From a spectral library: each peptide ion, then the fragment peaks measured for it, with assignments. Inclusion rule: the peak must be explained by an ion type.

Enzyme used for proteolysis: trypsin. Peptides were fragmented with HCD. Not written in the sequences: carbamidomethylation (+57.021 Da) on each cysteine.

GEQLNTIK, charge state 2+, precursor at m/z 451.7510
101.071   18% (imm(Q)) / 101.107   6% (imm(K)) / 102.055   12% (imm(E)) / 129.102   100% (y1-H2O) / 130.086   31% (y1-NH3)
147.113   65% (y1) / 159.076   74% (a2) / 187.071   64% (b2) / 260.197   26% (y2) / 311.171   9% (internal LNT-H2O)
315.130   8% (b3) / 329.182   11% (internal LNT) / 349.713   15% (y6-H2O++) / 361.244   31% (y3) / 458.261   6% (y4-NH3)
475.287   22% (y4) / 588.371   59% (y5) / 698.419   7% (y6-H2O) / 699.403   32% (y6-NH3) / 716.429   28% (y6)
Certainty: very strong

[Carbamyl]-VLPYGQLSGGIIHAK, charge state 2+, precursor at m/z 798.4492
136.076   3% (imm(Y)) / 143.081   23% (b1) / 147.113   3% (y1) / 183.149   2% (internal LP-CO) / 209.103   3% (internal HA)
211.144   3% (internal LP) / 218.150   8% (y2) / 228.134   2% (internal GGI) / 233.128   22% (internal PY-CO) / 251.150   2% (internal IH)
256.165   13% (b2) / 261.123   13% (internal PY) / 318.145   11% (internal PYG) / 349.150   2% (internal YGQ) / 353.218   3% (b3)
355.208   19% (y3) / 446.203   21% (internal PYGQ) / 468.293   8% (y4) / 540.811   4% (y11++) / 559.287   14% (internal PYGQL)
622.343   7% (y12++) / 638.398   4% (y6) / 646.318   4% (internal PYGQLS) / 661.864   6% (y13-H2O++) / 662.360   6% (y13-NH3++)
670.869   100% (y13++) / 678.393   2% (y7-NH3) / 695.419   16% (y7) / 718.902   2% (y14-NH3++) / 727.411   31% (y14++)
782.451   42% (y8) / 895.535   30% (y9) / 1006.567   5% (y10-NH3) / 1023.593   8% (y10) / 1062.601   2% (y11-H2O)
1063.590   3% (y11-NH3) / 1080.614   49% (y11) / 1243.677   21% (y12) / 1322.718   3% (y13-H2O) / 1340.729   66% (y13)
Certainty: strong

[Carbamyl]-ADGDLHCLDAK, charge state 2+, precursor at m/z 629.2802
115.050   18% (b1) / 129.102   66% (y1-H2O) / 130.086   18% (y1-NH3) / 147.113   36% (y1) / 187.071   12% (internal DA)
200.139   13% (y2-H2O) / 201.123   9% (y2-NH3) / 218.150   100% (y2) / 230.077   15% (b2) / 288.082   18% (internal DGD)
333.177   12% (y3) / 372.179   17% (y6++) / 402.125   18% (b4) / 428.721   15% (y7++) / 446.261   10% (y4)
514.745   40% (y9++) / 526.207   25% (internal DLHC) / 572.258   24% (y10++) / 606.291   46% (y5) / 620.767   25% (precursor-NH3++)
652.269   12% (b6) / 743.350   66% (y6) / 856.434   19% (y7) / 971.460   8% (y8) / 1028.481   20% (y9)
1040.409   33% (b9) / 1143.510   13% (y10)
Certainty: strong

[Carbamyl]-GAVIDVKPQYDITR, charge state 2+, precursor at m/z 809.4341
144.077   1% (a2) / 172.072   9% (b2) / 175.119   3% (y1) / 226.118   1% (internal PQ) / 228.171   3% (internal VK)
229.118   1% (internal ID) / 243.145   13% (a3) / 271.140   46% (b3) / 276.167   1% (y2) / 328.187   6% (internal VID)
384.224   12% (b4) / 389.251   9% (y3) / 399.224   2% (internal AVID) / 446.730   4% (y7++) / 499.251   11% (b5)
504.278   2% (y4) / 510.777   7% (y8++) / 560.311   7% (y9++) / 598.319   2% (b6) / 617.825   5% (y10++)
667.341   2% (y5) / 674.367   7% (y11++) / 723.901   4% (y12++) / 759.420   1% (y13++) / 795.399   2% (y6)
800.920   11% (precursor-NH3++) / 875.426   2% (y7-NH3) / 892.452   100% (y7) / 1003.522   1% (y8-NH3) / 1020.546   31% (y8)
1119.615   14% (y9) / 1216.630   1% (y10-H2O) / 1217.620   2% (y10-NH3) / 1229.615   2% (b11) / 1234.641   34% (y10)
1330.707   1% (y11-NH3) / 1347.724   19% (y11)
Certainty: strong

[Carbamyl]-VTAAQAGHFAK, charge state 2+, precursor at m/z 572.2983
110.071   13% (imm(H)) / 115.087   44% (a1) / 129.102   14% (y1-H2O) / 130.086   9% (y1-NH3) / 143.081   50% (b1)
145.097   10% (internal TA-CO) / 147.113   18% (y1) / 173.092   20% (internal TA) / 200.103   9% (internal AQ) / 201.123   10% (y2-NH3)
218.150   12% (y2) / 226.119   47% (b2-H2O) / 244.129   47% (b2) / 297.156   51% (b3-H2O) / 315.166   41% (b3)
365.218   17% (y3) / 386.203   21% (b4) / 415.220   14% (y8++) / 450.738   20% (y9++) / 501.262   43% (y10++)
559.298   32% (y5) / 630.335   55% (y6) / 741.369   28% (y7-NH3) / 758.393   51% (y7) / 829.430   100% (y8)
900.466   72% (y9) / 1001.514   72% (y10)
Certainty: strong